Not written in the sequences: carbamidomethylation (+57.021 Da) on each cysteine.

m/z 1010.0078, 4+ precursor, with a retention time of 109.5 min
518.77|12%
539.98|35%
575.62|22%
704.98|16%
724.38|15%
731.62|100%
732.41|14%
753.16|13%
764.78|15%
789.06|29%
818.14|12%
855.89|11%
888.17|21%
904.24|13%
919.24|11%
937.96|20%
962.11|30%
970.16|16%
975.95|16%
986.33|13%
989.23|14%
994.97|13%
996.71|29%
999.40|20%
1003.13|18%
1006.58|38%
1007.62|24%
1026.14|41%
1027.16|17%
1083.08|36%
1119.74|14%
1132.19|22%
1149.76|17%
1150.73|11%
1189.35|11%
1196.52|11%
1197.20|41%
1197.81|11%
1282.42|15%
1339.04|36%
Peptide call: VCHDVISPIGAIVNGLEVLEDDDDPSMREFALELIR (confidence 90%)
Theoretical neutral mass: 4035.9922 Da | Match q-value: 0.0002 | Neutral mass: 4036.002 Da | Residues the ladder does not order: V1-I6, S7-I9, I12-V13, N14-L16, E20-D23, P25-R36
Assignments: 731.62 [y12^2] | 1026.14 [y17^2] | 1006.58 [y27^3] | 1339.04 [y23^2] | 539.98 [b10^2] | 789.06 [y13^2] | 575.62 [b11^2] | 1132.19 [y19^2] | 888.17 [b17^2] | 937.96 [b18^2] | 1149.76 [b11] | 724.38 [b6] | 1196.52 [y20^2] | 1150.73 [b11+i]

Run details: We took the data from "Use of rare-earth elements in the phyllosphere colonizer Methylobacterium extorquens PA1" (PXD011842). The biological source of the sample is Methylorubrum extorquens PA1. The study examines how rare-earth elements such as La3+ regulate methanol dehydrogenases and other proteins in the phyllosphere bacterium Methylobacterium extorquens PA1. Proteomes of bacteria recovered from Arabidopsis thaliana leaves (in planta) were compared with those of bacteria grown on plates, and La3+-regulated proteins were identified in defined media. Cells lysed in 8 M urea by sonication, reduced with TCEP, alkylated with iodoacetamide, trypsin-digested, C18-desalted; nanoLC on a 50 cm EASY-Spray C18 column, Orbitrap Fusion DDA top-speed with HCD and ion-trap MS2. The sample: strain: PA1; material: bacterial cells. Enzyme used for proteolysis: trypsin. The measurements used Orbitrap Fusion as the mass spectrometer and HCD for fragmentation. Fragment m/z values are accurate only to about 0.5.